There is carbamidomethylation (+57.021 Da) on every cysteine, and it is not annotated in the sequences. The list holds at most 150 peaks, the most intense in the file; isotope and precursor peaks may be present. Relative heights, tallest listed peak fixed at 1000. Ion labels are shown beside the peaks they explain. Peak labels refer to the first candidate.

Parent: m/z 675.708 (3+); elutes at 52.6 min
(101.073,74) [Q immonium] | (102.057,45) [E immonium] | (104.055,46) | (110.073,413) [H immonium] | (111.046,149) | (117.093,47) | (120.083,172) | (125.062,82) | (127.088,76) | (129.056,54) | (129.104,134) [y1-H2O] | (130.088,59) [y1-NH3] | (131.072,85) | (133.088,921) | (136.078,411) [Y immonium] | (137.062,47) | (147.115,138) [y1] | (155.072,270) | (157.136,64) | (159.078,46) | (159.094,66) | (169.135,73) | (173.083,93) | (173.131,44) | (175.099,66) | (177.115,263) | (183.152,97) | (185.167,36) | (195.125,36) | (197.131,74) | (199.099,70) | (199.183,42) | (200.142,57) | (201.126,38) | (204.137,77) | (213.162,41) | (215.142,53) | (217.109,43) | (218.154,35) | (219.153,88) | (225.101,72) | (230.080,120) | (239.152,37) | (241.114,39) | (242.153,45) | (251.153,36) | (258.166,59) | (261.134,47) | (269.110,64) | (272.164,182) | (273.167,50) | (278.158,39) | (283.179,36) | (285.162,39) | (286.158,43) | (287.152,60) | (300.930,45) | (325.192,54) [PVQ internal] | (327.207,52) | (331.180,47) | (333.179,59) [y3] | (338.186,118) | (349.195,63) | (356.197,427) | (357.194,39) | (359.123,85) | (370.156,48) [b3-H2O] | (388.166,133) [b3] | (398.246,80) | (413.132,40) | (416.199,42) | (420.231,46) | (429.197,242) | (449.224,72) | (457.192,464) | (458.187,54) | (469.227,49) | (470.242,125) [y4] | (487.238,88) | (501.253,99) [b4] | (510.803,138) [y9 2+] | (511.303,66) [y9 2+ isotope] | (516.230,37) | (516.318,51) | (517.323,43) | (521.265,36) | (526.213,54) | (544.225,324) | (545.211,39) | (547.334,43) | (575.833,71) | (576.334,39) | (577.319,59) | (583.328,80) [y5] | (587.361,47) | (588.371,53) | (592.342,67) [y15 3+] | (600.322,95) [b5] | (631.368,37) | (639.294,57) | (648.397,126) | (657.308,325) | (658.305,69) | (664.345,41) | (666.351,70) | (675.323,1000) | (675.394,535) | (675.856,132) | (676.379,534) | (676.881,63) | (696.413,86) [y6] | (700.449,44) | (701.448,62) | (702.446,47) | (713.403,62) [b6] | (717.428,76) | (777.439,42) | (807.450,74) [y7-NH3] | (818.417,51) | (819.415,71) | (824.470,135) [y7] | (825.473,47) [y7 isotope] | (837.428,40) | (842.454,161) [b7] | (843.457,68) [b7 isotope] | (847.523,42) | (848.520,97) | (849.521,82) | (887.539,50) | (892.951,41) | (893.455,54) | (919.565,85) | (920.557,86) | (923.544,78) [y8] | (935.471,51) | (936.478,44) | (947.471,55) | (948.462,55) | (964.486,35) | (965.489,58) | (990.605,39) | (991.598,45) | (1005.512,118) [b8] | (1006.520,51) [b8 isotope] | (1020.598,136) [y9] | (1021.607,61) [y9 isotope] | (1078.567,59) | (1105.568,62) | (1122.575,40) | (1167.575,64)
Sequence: SYHIVLEYPVQLIHGEK
Reliability: confident, 99%
Alternatives: n/a
Modified residues: none | Elemental formula: C95H145N23O26 | Cleavages seen: 14 of 16 | From protein: GTP pyrophosphokinase family protein (RAK27_07550, A0AAW9K8B3) | Protein's organism: Carnobacterium maltaromaticum | Measured neutral mass: 2024.102 Da | Residues the ladder does not order: S1-Y2, G15-E16

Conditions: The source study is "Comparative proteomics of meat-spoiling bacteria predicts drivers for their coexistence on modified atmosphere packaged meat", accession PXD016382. Sample details: material: bacterial cells; medium: meat simulation medium; time: exponential growth phase. Digestion: trypsin. For these measurements the instrument was Q Exactive HF-X and fragmentation was done by HCD.